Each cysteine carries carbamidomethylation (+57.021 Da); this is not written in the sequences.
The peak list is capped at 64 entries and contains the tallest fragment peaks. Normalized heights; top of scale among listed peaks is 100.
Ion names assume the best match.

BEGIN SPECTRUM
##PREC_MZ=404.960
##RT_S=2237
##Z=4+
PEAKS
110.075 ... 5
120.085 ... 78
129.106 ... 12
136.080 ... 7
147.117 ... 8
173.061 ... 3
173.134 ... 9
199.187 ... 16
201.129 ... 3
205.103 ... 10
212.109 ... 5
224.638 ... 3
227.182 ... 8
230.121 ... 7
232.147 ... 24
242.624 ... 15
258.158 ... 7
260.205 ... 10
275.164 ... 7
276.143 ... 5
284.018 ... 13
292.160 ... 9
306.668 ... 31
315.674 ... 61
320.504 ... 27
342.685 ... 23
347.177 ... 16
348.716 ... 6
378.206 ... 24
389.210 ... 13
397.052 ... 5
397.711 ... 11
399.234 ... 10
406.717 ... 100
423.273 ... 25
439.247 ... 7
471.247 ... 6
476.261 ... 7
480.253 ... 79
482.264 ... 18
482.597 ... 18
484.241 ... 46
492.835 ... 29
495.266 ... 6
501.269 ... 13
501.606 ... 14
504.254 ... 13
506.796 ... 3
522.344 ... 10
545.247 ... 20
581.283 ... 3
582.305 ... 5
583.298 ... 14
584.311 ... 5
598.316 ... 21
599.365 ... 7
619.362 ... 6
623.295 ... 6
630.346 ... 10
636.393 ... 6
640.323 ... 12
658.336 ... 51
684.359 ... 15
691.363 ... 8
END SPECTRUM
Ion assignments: y5+ = 583.298, y12++ = 658.336
Top hit: Q(+0.98)TARSLFGATVHDGR
P(correct): 50%
Also possible: QTARSLFGATVHDGR with an M+1 precursor (10%)
Deamidation and a 13C precursor both add about 1 Da.
Neutral mass: 1615.811 Da

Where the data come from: The sample was sourced from Homo sapiens. Frag. method: HCD.